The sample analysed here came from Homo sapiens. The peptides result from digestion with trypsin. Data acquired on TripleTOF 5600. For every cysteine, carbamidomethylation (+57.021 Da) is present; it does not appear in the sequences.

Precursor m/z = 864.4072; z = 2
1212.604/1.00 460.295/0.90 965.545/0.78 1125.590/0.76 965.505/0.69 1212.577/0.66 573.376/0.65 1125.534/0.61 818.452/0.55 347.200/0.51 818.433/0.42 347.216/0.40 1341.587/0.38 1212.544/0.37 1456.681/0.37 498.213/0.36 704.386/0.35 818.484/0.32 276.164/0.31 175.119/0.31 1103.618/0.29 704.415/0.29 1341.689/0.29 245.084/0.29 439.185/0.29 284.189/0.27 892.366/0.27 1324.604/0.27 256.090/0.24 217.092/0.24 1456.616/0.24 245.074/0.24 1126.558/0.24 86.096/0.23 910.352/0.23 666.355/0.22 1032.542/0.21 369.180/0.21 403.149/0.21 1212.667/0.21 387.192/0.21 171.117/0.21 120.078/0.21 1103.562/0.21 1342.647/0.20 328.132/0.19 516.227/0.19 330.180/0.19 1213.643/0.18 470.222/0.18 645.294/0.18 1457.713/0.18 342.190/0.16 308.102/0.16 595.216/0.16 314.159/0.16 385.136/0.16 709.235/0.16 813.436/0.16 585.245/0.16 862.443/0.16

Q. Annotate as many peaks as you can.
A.
m/z 86.096: Imm-L/I
m/z 120.078: Imm-F
m/z 175.119: y1
m/z 245.074: int. DE
m/z 276.164: y2
m/z 308.102: int. CF
m/z 330.180: y3-NH3
m/z 347.200: y3
m/z 369.180: b4-H2O
m/z 387.192: b4
m/z 460.295: y4
m/z 498.213: b5-H2O
m/z 516.227: b5
m/z 573.376: y5
m/z 585.245: b6-H2O
m/z 704.415: y6
m/z 818.452: y7
m/z 892.366: b8-H2O
m/z 910.352: b8
m/z 965.505: y8
m/z 1125.534: y9
m/z 1212.577: y10
m/z 1324.604: y11-NH3
m/z 1456.681: y12

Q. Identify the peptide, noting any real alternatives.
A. LGTDESCFNMILATR (almost certain)

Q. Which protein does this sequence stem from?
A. Annexin A7 (ANXA7, P20073), residues 357 to 371.

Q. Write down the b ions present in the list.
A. b4, b5 and b8.

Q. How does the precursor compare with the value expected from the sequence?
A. Theoretical m/z = 864.4082, thus error = -1.2 ppm.

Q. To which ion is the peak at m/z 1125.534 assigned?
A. What appears at m/z 1125.534 is y9, namely the last 9 residues (CFNMILATR), charge 1+.